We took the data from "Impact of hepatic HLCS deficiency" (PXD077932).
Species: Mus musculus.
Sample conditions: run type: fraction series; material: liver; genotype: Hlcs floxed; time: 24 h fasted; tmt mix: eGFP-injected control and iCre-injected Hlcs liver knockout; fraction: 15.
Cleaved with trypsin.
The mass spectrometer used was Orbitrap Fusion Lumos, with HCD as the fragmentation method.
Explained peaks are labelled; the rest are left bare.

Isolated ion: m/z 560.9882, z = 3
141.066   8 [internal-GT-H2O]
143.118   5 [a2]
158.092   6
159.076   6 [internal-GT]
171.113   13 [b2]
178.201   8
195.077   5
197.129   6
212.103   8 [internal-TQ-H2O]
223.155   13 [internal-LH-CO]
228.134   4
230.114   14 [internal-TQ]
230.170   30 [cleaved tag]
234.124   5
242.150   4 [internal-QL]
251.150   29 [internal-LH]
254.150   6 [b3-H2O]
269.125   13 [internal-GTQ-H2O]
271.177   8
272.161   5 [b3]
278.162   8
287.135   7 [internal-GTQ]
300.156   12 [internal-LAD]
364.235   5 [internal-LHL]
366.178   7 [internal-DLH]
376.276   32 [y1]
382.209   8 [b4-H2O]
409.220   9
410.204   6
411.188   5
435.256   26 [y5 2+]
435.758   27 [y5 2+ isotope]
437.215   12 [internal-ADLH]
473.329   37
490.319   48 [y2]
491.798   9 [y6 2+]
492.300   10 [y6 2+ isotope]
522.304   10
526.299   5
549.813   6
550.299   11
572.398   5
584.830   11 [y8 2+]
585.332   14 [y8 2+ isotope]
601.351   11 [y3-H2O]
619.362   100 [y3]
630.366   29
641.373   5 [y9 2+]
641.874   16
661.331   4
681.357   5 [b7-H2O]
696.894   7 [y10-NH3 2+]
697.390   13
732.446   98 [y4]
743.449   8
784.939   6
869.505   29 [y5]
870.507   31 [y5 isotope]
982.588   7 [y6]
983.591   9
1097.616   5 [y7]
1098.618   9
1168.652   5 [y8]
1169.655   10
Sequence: LGTQLADLHLENK(tmt) (near certain)
Modified residues: a TMT 6/10/11-plex tag on K13; Elemental formula: C71[13C]4H126N19[15N]O23; Calculated monoisotopic mass: 1679.9409 Da; Precursor error: +1.1 ppm; Bond coverage: 11 of 12; Source protein: Ketosamine-3-kinase (Fn3krp, Q8K274); Species: Mus musculus; Neutral mass: 1679.943 Da; Residues the ladder does not order: L1-G2